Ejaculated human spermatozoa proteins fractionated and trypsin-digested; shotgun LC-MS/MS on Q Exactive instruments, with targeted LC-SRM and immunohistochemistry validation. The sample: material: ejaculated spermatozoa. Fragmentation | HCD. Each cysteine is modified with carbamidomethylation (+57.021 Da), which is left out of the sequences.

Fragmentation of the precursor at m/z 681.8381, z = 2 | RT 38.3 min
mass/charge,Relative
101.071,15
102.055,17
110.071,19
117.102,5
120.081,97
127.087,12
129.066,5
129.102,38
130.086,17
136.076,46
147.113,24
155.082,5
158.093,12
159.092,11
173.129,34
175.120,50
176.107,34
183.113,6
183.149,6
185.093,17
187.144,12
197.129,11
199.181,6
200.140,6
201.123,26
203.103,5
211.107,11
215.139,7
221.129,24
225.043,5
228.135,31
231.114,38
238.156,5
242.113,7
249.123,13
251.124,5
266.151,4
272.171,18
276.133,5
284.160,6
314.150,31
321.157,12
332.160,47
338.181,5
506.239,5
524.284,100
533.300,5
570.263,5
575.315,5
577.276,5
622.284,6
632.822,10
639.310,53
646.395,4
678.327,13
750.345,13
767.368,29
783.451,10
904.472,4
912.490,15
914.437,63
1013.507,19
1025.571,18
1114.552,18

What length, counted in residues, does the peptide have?
Residue count: 11.

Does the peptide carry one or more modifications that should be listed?
Yes: deamidation on N7.

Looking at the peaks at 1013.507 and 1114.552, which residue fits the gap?
The residue mass of threonine (T) is 101.048, which matches the gap of 101.045.

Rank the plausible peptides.
FTTVFQN[Deamidated]SVYR
Match confidence: secure, 99%

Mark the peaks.
101.07 (immonium Q); 120.08 (immonium F); 136.08 (immonium Y); 158.09 (y1-NH3); 173.13 (internal-TV-CO); 175.12 (y1); 183.11 (internal-TV-H2O); 185.09 (internal-TT-H2O); 201.12 (internal-TV); 203.10 (internal-TT); 221.13 (a2); 231.11 (b2-H2O); 249.12 (b2); 276.13 (internal-FQ); 321.16 (y2-NH3); 332.16 (b3-H2O); 338.18 (y2); 524.28 (y4); 622.28 (y5-NH3); 639.31 (y5); 750.35 (y6-NH3); 767.37 (y6); 914.44 (y7); 1013.51 (y8); 1114.55 (y9)

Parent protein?
Probable C-mannosyltransferase DPY19L2 (DPY19L2, Q6NUT2), residues 743 to 753.